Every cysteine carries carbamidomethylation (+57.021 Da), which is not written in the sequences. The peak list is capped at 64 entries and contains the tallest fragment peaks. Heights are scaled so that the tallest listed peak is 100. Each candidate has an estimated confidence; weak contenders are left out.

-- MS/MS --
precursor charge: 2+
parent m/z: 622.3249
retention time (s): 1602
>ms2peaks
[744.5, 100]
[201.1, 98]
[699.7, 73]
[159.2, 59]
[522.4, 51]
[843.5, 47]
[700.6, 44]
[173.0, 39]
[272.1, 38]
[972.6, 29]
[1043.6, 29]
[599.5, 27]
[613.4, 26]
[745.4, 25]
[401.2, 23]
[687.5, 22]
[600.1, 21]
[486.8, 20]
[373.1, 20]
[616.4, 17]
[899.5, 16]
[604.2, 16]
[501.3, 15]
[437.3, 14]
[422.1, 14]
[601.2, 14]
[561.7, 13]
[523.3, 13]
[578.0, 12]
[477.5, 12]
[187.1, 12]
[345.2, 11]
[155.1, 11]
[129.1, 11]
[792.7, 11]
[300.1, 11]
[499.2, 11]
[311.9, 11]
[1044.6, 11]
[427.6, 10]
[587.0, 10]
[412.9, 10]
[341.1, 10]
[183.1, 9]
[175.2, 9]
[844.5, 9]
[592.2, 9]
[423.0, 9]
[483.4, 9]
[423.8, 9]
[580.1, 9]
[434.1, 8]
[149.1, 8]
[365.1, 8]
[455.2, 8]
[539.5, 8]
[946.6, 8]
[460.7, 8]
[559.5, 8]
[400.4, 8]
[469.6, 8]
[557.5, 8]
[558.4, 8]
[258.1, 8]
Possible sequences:
* AEAEVGWRPTK: almost certain, 99%
Molecular formula: C55H86N16O17
Calculated mass: 1242.6357 Da
Explained intensity: 56%
Cleavages seen: 8 of 10
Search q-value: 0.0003
Precursor neutral mass: 1242.635 Da
Fragment ions: 345.2 (y(3)), 501.3 (y(4)), 687.5 (y(5)), 744.5 (y(6)), 843.5 (y(7)), 972.6 (y(8)), 1043.6 (y(9)), 522.4 (y(9)^2+), 587.0 (y(10)^2+), 201.1 (b(2)), 272.1 (b(3)), 401.2 (b(4)), 557.5 (b(6)), 899.5 (b(8)), 129.1 (y(1)-18), 183.1 (b(2)-18), 173.0 (a(2)), 373.1 (a(4) or y(6)^2+), 613.4 (precursor-18^2+), 159.2 (immonium W), 745.4 (y(6) isotope), 844.5 (y(7) isotope), 1044.6 (y(9) isotope)

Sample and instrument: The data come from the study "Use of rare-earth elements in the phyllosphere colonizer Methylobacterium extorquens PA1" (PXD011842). Derived from Methylorubrum extorquens PA1. Experimental condition: strain: PA1; material: bacterial cells. The sample was digested using trypsin. Measured on Orbitrap Fusion (HCD). MS2 resolution: low (0.5 m/z tolerance).